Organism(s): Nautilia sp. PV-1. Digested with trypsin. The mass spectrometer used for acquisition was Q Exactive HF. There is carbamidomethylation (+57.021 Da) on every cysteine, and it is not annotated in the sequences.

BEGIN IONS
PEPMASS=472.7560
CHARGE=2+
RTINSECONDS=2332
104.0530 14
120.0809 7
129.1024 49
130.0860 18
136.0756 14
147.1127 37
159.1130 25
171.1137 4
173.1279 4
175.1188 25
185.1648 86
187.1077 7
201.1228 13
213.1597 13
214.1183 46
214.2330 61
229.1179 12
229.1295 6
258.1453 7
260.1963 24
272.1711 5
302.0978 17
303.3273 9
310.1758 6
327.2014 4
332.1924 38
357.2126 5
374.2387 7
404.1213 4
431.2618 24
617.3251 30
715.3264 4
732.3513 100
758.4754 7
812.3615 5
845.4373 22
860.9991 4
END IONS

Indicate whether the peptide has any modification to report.
Negative.

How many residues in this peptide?
Length: 9 residues.

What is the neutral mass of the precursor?
943.497 Da, from (m/z − 1.00728) × 2.

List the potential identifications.
VLDGEVGQK - confident

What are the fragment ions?
147.1127 -> y1, 332.1924 -> y3, 431.2618 -> y4, 617.3251 -> y6, 732.3513 -> y7, 845.4373 -> y8, 213.1597 -> b2, 129.1024 -> y1-H2O, 130.0860 -> y1-NH3, 258.1453 -> y2-NH3, 715.3264 -> y7-NH3, 310.1758 -> b3-H2O, 185.1648 -> a2, 201.1228 -> internal-LD-CO, 229.1179 -> internal-LD, 302.0978 -> internal-DGE

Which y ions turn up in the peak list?
y1, y3, y4, y6, y7 and y8.

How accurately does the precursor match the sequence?
Error in ppm: 0.0 (calculated m/z 472.7560).

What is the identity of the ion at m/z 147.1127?
The ion y1 accounts for m/z 147.1127: the last residue (K), charge 1+.

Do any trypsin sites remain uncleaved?
No.